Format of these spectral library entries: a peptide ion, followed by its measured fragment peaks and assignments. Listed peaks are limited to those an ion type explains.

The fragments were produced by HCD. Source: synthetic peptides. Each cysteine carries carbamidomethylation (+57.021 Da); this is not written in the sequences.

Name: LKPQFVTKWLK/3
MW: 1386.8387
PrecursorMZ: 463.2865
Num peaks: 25
129.1025 63 y1-H2O
130.0865 1 y1-NH3
147.1132 3 y1
198.1242 2 internal PQ-CO
225.1603 2 b2-NH3
226.1191 10 internal PQ
242.1867 11 b2
260.1974 1 y2
272.1762 3 internal WL-CO
300.1712 2 internal WL
373.1878 2 internal PQF
382.8945 2 y9+++
425.5931 3 y10+++
446.2768 2 y3
457.6148 1 prec-NH3+++
472.2570 1 internal PQFV
516.8010 1 y8-NH3++
525.3120 2 y8++
556.3208 3 b9-NH3++
564.8338 3 b9++
573.8384 100 y9++
637.8885 3 y10++
675.4205 3 y5
774.4890 2 y6
921.5587 5 y7
Confidence: 99%

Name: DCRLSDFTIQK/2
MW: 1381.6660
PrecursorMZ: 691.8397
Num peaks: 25
129.1027 4 y1-H2O
130.0868 2 y1-NH3
133.0428 1 Imm-C(cam)
147.1132 9 y1
242.1519 1 internal IQ
257.1607 3 y2-H2O
258.1447 5 y2-NH3
275.1714 10 y2
388.2537 2 y3
489.2178 2 b8-H2O++
489.3041 2 y4
498.2141 2 b8++
545.7501 3 b9-H2O++
554.7642 1 b9++
618.7842 2 b10++
632.2830 2 b5
634.3282 100 y10++
636.3734 15 y5
682.8410 10 prec-H2O++
683.3326 20 prec-NH3++
747.3100 14 b6
894.3782 2 b7
995.4373 3 b8
1108.5164 8 b9
1236.5780 5 b10
Confidence: 99%

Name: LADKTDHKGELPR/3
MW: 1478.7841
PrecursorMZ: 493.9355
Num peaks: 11
350.2110 11 y6++
418.7410 100 y7++
432.5598 7 y11+++
455.2439 40 b8++
487.9338 67 prec-H2O+++
571.3190 27 y5
590.8206 7 y10++
626.3215 10 b6-H2O
644.3257 41 b6
648.3409 27 y11++
683.8592 16 y12++
Confidence: 99%

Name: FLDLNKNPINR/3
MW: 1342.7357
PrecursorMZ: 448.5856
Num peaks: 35
120.0808 40 Imm-F
175.1190 2 y1
201.1233 5 internal LD-CO
229.1182 4 internal LD
233.1646 46 a2
243.1452 4 internal NK
250.1528 15 y4++
261.1595 13 b2
289.1617 7 y2
307.1742 2 y5++
343.1610 2 internal DLN
371.2220 3 y6++
376.1863 6 b3
402.2456 4 y3
419.7307 2 y7-NH3++
428.2431 9 y7++
442.9100 3 prec-NH3+++
470.2720 1 internal LNKN
471.2553 2 b4-H2O
476.2725 2 y8-NH3++
484.7852 12 y8++
499.2984 39 y4
533.2929 2 y9-H2O++
533.7856 21 y9-NH3++
542.2985 100 y9++
585.2987 6 b5-H2O
590.3277 7 y10-NH3++
598.8406 33 y10++
603.3131 2 b5
613.3414 16 y5
731.4090 2 b6
741.4370 4 y6
838.4498 1 y7-NH3
845.4512 4 b7
855.4806 3 y7
Confidence: 99%